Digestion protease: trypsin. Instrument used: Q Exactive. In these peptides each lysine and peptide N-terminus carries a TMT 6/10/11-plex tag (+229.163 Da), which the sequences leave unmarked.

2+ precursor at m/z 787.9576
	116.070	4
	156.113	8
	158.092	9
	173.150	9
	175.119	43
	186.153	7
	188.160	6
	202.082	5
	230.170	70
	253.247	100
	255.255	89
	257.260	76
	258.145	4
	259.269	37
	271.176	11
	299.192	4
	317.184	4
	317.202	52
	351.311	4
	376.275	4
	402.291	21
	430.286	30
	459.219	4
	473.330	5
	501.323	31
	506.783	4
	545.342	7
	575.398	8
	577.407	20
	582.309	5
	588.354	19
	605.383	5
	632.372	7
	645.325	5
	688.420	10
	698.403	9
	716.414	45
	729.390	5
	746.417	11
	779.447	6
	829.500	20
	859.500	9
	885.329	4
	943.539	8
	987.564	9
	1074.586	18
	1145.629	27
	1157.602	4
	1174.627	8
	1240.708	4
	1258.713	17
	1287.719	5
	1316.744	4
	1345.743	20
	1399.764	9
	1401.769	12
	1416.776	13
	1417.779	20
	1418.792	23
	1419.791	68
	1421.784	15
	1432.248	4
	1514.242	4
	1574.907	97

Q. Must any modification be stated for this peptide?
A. None.

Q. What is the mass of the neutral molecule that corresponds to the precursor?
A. Evaluating 2 × (m/z − 1.00728) gives 1573.901 Da.

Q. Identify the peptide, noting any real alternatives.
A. SIASQLNSSGLLR (high, 99%)

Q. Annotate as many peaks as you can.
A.
- 1574.907: precursor
- 230.170: intact tag
- 317.202: b1
- 716.414: b5
- 175.119: y1
- 501.323: b3
- 430.286: b2
- 1145.629: y11
- 402.291: a2
- 829.500: b6
- 588.354: b4
- 1074.586: y10
- 1258.713: y12
- 271.176: y2-NH3
- 746.417: y7
- 688.420: a5
- 158.092: y1-NH3
- 859.500: y8
- 698.403: b5-H2O
- 987.564: y9
- 1174.627: b10
- 943.539: b7
- 545.342: y5
- 632.372: y6
- 779.447: precursor-NH3 2+
- 1287.719: b11
- 473.330: a3
- 729.390: y7-NH3
- 1157.602: b10-NH3
- 258.145: int. SGL
- 1240.708: y12-H2O